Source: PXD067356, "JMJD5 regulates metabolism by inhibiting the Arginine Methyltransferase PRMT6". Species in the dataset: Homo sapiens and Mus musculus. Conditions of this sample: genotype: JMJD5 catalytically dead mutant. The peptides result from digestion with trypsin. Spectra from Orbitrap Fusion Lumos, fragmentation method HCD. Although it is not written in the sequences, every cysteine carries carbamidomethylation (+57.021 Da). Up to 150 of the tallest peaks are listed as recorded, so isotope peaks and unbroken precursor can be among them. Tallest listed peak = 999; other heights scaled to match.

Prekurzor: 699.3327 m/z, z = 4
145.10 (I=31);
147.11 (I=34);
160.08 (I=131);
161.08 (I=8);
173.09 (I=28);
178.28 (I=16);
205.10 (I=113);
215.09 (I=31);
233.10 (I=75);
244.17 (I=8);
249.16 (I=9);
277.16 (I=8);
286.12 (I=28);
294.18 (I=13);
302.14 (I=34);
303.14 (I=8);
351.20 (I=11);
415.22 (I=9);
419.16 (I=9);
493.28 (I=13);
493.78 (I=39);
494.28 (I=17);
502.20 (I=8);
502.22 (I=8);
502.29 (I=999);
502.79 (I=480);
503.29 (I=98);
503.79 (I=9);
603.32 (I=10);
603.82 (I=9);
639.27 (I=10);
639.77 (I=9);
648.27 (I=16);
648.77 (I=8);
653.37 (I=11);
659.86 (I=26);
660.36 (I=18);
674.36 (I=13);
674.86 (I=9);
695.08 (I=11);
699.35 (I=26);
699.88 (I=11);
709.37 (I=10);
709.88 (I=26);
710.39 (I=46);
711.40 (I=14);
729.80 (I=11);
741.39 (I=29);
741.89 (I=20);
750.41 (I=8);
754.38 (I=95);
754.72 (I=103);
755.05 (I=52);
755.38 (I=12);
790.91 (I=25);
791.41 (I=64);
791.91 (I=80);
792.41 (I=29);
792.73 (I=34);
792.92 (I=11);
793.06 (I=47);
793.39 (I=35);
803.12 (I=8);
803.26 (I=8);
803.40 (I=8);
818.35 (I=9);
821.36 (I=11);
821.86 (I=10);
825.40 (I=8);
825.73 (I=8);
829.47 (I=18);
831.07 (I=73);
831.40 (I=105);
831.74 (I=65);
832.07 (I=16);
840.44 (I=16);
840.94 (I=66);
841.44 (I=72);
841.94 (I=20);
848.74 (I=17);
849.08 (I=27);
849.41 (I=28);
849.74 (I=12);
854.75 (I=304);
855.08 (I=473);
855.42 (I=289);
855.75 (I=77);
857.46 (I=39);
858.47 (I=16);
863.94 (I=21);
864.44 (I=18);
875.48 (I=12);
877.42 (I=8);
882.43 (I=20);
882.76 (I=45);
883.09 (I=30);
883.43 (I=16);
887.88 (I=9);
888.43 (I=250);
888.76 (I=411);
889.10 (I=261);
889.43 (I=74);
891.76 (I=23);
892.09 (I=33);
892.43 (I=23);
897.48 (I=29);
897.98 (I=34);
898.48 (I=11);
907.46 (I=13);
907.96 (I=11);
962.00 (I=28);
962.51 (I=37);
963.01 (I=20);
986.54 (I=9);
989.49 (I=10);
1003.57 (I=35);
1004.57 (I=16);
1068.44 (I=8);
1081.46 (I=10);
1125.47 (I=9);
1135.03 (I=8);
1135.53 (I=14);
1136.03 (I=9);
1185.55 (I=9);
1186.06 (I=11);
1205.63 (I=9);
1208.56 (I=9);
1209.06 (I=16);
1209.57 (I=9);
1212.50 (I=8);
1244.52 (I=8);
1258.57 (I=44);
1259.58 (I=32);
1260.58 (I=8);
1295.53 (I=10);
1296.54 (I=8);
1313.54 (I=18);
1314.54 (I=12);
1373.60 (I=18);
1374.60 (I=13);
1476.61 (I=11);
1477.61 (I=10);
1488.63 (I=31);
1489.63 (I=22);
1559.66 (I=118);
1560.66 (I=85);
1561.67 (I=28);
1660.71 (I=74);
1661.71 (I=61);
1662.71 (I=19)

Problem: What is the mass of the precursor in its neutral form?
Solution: 2793.302 Da; that is (m/z − 1.00728) times 4.

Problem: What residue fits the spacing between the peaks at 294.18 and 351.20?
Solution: Gap of 57.02 observed, consistent with residue mass 57.02 for glycine (G).

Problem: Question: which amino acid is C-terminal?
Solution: That is lysine (K).

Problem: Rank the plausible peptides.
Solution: MTADDQRYSGSTYLSDPRLTANGFK
Reliability: 99%
Not ruled out: -

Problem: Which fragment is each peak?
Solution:
- int TA-CO, 145.10
- y1, 147.11
- int TA, 173.09
- a2, 205.10
- b2-H2O, 215.09
- b2, 233.10
- y2-NH3, 277.16
- b3-H2O, 286.12
- y2, 294.18
- y3, 351.20
- b4, 419.16
- y9-H2O(2+), 493.28
- y9-NH3(2+), 493.78
- y9-NH3(2+) 13C, 494.28
- y9(2+), 502.29
- y9(2+) 13C, 502.79
- y9(2+) 13C2, 503.29
- y9(2+) 13C3, 503.79
- y11(2+), 603.32
- y11(2+) 13C, 603.82
- b12-H2O(2+), 648.27
- b12-H2O(2+) 13C, 648.77
- int PRLTAN, 653.37
- y12(2+), 659.86
- y12(2+) 13C, 660.36
- prec-NH3(4+), 695.08
- b13-H2O(2+), 729.80
- y13(2+), 741.39
- y13(2+) 13C, 741.89
- y7, 750.41
- y20(3+), 754.38
- y20(3+) 13C, 754.72
- y20(3+) 13C2, 755.05
- y20(3+) 13C3, 755.38
- y14(2+), 791.91
- y14(2+) 13C, 792.41
- y21(3+), 792.73
- y14(2+) 13C2, 792.92
- y21(3+) 13C, 793.06
- y21(3+) 13C2, 793.39
- b7, 818.35
- y22(3+), 831.07
- y22(3+) 13C, 831.40
- y22(3+) 13C2, 831.74
- y22(3+) 13C3, 832.07
- y23(3+), 854.75
- y23(3+) 13C, 855.08
- y23(3+) 13C2, 855.42
- y23(3+) 13C3, 855.75
- y16(2+), 863.94
- y16(2+) 13C, 864.44
- y24(3+), 888.43
- y24(3+) 13C, 888.76
- y24(3+) 13C2, 889.10
- y24(3+) 13C3, 889.43
- y17(2+), 907.46
- y17(2+) 13C, 907.96
- y9-NH3, 986.54
- y9, 1003.57
- y9 13C, 1004.57
- b9, 1068.44
- b10, 1125.47
- y11, 1205.63
- b11, 1212.50
- b12-H2O, 1295.53
- b12-H2O 13C, 1296.54
- b12, 1313.54
- b12 13C, 1314.54
- b13, 1476.61
- b13 13C, 1477.61